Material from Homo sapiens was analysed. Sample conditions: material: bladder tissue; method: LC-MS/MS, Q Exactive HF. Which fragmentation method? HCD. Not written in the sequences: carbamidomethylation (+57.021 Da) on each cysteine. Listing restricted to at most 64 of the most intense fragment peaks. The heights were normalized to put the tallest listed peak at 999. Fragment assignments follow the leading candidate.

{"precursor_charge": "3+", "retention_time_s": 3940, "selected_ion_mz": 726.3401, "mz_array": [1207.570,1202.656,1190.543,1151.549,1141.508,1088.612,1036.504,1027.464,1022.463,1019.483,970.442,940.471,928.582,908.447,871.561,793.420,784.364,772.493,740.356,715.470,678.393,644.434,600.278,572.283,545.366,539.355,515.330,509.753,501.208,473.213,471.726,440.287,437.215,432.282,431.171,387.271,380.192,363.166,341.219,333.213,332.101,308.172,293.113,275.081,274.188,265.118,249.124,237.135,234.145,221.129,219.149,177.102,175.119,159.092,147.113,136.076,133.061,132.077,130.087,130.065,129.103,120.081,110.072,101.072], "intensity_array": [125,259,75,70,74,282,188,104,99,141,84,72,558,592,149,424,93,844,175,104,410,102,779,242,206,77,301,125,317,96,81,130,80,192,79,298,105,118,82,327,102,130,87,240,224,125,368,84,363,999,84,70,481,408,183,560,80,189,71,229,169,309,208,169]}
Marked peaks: 175.12 = y1, 274.19 = y2, 387.27 = y3, 515.33 = y4, 678.39 = y5, 793.42 = y6, 908.45 = y7, 1036.50 = y8, 1207.57 = y10, 293.11 = b2, 501.21 = b4, 600.28 = b5, 784.36 = b7, 970.44 = b8, 1027.46 = b9, 1141.51 = b10, 1019.48 = y8-17, 509.75 = y8-18^2, 1190.54 = y10-17, 265.12 = a2, 473.21 = a4, 572.28 = a5, 237.14 = HV internal, 308.17 = AHV internal, 341.22 = QLV internal, 437.22 = EAHV internal, 101.07 = imm Q, 110.07 = imm H, 136.08 = imm Y, 159.09 = imm W
Putative IDs:
1) YEAHVPSWGNQDDYQLVR, 99%
PTMs: none | Chemical formula: C97H137N27O31 | Error: +0.5 ppm | Organism: Homo sapiens | Neutral mass: 2175.998 Da | Order not shown by the fragments: Y1-E2, A3-H4, P6-S7